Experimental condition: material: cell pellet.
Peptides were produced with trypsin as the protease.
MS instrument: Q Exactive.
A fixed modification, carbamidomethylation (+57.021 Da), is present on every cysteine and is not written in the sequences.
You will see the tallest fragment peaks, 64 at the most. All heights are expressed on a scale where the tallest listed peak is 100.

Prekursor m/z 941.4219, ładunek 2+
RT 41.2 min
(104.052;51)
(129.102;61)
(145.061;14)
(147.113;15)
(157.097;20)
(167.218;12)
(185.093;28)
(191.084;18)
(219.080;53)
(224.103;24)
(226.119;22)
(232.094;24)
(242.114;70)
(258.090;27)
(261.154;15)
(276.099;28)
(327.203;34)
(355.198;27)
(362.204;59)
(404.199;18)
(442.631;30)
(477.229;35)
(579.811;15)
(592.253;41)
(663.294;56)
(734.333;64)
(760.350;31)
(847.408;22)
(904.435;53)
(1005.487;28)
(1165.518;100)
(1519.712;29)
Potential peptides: {"MSGSPSGLCTGLAADDTNK": "99%"}
Chemical formula: C74H124N22O31S2
Theoretical neutral mass: 1880.8244 Da
Precursor mass error: +2.6 ppm
Share of listed intensity explained: 88%
Backbone bonds with an ion: 14 of 18
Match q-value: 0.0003
Protein: Lipoprotein (HMPREF9195_00934, A0AA87NRF3)
Precursor neutral mass: 1880.829 Da
Stretches of unproven order: M1-S2, P5-L8
What each peak is: 104.052 [immonium M]; 129.102 [y1-H2O]; 145.061 [int(SG)]; 147.113 [y1]; 157.097 [int(SP-CO)]; 185.093 [int(SP)]; 191.084 [a2]; 219.080 [b2]; 224.103 [int(GSP-H2O)]; 232.094 [int(SGS)]; 242.114 [int(GSP)]; 258.090 [b3-H2O]; 261.154 [y2]; 276.099 [b3]; 355.198 [int(PSGL)]; 362.204 [y3]; 477.229 [y4]; 592.253 [y5]; 663.294 [y6]; 734.333 [y7]; 760.350 [y15^2]; 847.408 [y8]; 904.435 [y9]; 1005.487 [y10]; 1165.518 [y11]; 1519.712 [y15]